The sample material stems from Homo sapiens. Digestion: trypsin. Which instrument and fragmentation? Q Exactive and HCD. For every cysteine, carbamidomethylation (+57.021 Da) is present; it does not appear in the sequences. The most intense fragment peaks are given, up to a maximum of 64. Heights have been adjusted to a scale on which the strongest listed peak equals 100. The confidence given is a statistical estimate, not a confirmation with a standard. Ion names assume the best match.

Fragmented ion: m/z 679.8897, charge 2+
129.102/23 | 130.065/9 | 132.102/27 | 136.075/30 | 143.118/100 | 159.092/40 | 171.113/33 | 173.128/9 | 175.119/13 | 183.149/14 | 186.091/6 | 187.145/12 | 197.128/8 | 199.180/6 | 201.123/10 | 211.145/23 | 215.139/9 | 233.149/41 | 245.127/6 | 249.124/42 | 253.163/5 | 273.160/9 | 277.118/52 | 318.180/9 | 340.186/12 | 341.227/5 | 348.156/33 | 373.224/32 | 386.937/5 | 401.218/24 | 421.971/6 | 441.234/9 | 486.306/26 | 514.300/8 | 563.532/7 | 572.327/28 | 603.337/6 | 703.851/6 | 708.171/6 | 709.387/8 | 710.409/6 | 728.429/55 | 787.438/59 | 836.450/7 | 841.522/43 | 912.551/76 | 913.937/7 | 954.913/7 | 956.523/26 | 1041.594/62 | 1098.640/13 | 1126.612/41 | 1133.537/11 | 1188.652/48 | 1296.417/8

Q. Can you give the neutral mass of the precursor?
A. A neutral mass of 1357.765 Da follows from (m/z − 1.00728) × 2.

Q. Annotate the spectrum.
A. 132.102 = y1 +L, 233.149 = y2 +T, 572.327 = y5 +PLE, 728.429 = y6 +R, 841.522 = y7 +L, 912.551 = y8 +A, 1041.594 = y9 +E, 1188.652 = y10 +F, 171.113 = b2 +GI, 318.180 = b3 +F, 787.438 = b7, 1126.612 = b10 +PLE, 215.139 = y2-H2O, 710.409 = y6-H2O, 143.118 = a2, 183.149 = internal-PL-CO, 211.145 = internal-PL, 249.124 = internal-FE-CO, 277.118 = internal-FE, 340.186 = internal-PLE, 341.227 = internal-ALR, 348.156 = internal-FEA, 441.234 = internal-PLET

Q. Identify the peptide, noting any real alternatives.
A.
1. GIFEALRPLETL (0.99)

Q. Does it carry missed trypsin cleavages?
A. No missed cleavages.